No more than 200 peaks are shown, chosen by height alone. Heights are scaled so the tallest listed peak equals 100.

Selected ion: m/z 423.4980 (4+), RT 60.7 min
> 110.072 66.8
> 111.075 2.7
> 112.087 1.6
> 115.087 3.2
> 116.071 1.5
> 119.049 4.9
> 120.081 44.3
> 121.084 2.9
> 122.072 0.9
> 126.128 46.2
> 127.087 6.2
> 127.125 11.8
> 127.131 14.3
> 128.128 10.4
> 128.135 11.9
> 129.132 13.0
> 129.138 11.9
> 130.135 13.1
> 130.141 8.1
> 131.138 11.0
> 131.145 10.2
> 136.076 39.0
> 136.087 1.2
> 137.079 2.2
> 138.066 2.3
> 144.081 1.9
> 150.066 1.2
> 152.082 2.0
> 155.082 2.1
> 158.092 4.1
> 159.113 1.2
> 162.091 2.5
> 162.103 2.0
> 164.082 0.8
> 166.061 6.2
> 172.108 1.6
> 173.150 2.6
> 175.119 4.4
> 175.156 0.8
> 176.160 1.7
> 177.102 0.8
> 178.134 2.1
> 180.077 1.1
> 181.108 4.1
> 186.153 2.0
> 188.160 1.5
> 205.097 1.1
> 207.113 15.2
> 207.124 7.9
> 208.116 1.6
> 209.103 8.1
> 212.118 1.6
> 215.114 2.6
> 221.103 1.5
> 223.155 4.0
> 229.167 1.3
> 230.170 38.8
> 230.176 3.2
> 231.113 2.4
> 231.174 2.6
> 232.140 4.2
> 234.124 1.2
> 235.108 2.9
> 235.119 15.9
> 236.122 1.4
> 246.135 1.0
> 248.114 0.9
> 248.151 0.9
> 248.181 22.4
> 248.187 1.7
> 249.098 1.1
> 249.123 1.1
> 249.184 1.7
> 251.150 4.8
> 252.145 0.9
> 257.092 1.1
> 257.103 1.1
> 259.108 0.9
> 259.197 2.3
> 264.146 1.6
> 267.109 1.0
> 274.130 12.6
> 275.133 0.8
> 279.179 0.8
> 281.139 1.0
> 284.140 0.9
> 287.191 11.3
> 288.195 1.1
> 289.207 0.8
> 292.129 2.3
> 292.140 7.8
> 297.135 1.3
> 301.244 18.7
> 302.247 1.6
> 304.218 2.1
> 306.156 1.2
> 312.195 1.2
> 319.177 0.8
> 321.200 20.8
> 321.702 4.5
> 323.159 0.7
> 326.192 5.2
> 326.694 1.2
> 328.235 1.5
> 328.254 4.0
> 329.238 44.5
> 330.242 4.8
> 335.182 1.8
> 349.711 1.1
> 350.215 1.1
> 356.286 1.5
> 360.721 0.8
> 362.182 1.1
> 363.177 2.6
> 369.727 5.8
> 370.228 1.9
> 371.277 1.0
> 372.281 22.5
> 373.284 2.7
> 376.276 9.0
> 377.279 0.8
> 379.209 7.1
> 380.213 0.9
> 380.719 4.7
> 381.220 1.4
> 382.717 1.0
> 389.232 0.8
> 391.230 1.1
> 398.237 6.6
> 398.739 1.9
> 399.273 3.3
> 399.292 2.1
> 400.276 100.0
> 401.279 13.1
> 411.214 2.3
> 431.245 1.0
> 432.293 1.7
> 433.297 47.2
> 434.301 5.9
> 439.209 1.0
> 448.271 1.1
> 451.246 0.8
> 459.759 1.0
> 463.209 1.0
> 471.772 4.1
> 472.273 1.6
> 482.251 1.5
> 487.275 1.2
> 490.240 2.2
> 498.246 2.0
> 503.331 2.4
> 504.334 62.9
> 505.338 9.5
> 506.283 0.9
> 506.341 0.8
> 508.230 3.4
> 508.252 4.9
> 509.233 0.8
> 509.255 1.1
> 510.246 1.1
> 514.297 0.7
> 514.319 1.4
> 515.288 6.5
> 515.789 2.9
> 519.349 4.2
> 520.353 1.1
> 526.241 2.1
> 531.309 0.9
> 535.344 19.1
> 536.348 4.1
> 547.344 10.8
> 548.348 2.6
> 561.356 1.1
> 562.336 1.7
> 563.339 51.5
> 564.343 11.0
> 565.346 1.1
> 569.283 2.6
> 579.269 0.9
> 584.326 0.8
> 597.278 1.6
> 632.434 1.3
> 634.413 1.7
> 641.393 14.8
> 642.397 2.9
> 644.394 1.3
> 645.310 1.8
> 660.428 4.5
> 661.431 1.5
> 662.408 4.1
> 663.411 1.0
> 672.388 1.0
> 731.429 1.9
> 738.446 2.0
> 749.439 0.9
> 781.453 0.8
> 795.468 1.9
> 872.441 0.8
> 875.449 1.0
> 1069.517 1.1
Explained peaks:
400.276: b2
110.072: imm. H
504.334: y3
563.339: b3
433.297: y2
126.128: reporter ion
329.238: b1
120.081: imm. F
136.076: imm. Y
230.170: intact tag
372.281: a2
321.200: y4(2+)
535.344: a3
301.244: a1
235.119: PH internal
207.113: AY-28 internal
641.393: y4
127.131: reporter ion
401.279: b2 iso1
130.135: reporter ion
129.132: reporter ion
128.135: reporter ion
129.138: reporter ion
127.125: reporter ion
131.138: reporter ion
564.343: b3 iso1
128.128: reporter ion
131.145: reporter ion
505.338: y3 iso1
376.276: y1
130.141: reporter ion
209.103: HA internal
207.124: PH-28 internal
292.140: GPH internal
398.237: y6(2+)
515.288: y8(2+)
127.087: GP-28 internal
434.301: y2 iso1
369.727: y5(2+)
330.242: b1 iso1
321.702: y4(2+) iso1
471.772: y7(2+)
536.348: a3 iso1
662.408: b4
181.108: HA-28 internal
515.789: y8(2+) iso1
121.084: imm. F iso1
642.397: y4 iso1
235.108: AY internal
111.075: imm. H iso1
373.284: a2 iso1
363.177: GPHA internal
231.174: intact tag iso1
292.129: SFG internal
137.079: imm. Y iso1
155.082: GP internal
738.446: y5
731.429: b5-18
398.739: y6(2+) iso1
795.468: y6
370.228: y5(2+) iso1
634.413: a4
208.116: AY-28 internal iso1
302.247: a1 iso1
472.273: y7(2+) iso1
236.122: PH internal iso1
644.394: b4-18
306.156: PHA internal
205.097: FG internal
565.346: b3 iso2
663.411: b4 iso1
439.209: FGPH internal
749.439: b5
506.283: y8-18(2+)
377.279: y1 iso1
177.102: FG-28 internal
506.341: y3 iso2
Best candidate: [+229.1629]-VAYVSFGPHAGK[+229.1629]
Assignment confidence: 99%
Alternatives: n/a
Modifications: a TMT 6/10/11-plex tag on the N-terminus and a TMT 6/10/11-plex tag on K12; Theoretical neutral mass: 1689.9608 Da; Explained intensity: 78%; Bonds covered: 11 of 11; Protein match: Large ribosomal subunit protein eL14 (RPL14, P50914); Organism: Homo sapiens; Precursor neutral mass: 1689.963 Da

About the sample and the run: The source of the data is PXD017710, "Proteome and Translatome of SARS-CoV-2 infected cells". Origin (species): Homo sapiens. Experimental condition: run type: fraction series; material: cells; fraction: 8. Proteolysis was carried out with trypsin. Acquisition: HCD on Q Exactive HF.